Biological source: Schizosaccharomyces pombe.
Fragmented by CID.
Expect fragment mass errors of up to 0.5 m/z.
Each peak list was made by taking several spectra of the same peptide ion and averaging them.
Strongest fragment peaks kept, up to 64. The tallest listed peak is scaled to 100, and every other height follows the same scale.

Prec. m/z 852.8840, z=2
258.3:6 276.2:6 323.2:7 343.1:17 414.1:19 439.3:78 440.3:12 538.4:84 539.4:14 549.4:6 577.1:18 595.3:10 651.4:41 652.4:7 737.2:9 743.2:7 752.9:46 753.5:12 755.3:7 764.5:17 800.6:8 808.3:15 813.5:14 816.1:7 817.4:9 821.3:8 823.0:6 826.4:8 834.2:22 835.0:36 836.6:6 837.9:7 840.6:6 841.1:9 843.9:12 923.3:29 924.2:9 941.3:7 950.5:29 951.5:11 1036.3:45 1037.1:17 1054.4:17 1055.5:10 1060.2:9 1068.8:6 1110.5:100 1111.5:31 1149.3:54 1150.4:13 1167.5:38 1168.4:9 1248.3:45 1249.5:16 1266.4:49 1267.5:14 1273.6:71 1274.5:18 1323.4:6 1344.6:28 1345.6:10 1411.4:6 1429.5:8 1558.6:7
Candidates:
1. EAC[Carbamidomethyl]AYC[Carbamidomethyl]DALIVYEK	very strong
Calculated monoisotopic mass: 1703.7535 Da
Share of listed intensity explained: 72%
Protein: rRNA biogenesis protein rrp5 (rrp5, O74835)
Position in protein: 1504-1517
Organism: Schizosaccharomyces pombe
Order not fixed by the main ion series: E1-A2, D7-A8, E13-K14
Peak identities: y2+ +EK = 276.2, y3+ +Y = 439.3, y4+ +V = 538.4, y5+ +I = 651.4, y6+ +L = 764.5, y8+ +DA = 950.5, y9+ +C[Carbamidomethyl] = 1110.5, y10+ +Y = 1273.6, y11+ +A = 1344.6, y12++ +C[Carbamidomethyl] = 752.9, b5+ = 595.3, b6+ +C[Carbamidomethyl] = 755.3, b8+ +DA = 941.3, b9+ +L = 1054.4, b10+ +I = 1167.5, b11+ +V = 1266.4, b12+ +Y = 1429.5, y7-H2O+ = 817.4, b3-H2O+ = 343.1, b4-H2O+ = 414.1, b5-H2O+ = 577.1, b6-H2O+ = 737.2, b8-H2O+ = 923.3, b9-H2O+ = 1036.3, precursor-H2O++ = 843.9, y3+ M+1 = 440.3, y4+ M+1 = 539.4, y5+ M+1 = 652.4, b8-H2O+ M+1 = 924.2, y8+ M+1 = 951.5, b9+ M+1 = 1055.5, y9+ M+1 = 1111.5, b10+ M+1 = 1168.4, b11+ M+1 = 1267.5, y10+ M+1 = 1274.5, y11+ M+1 = 1345.6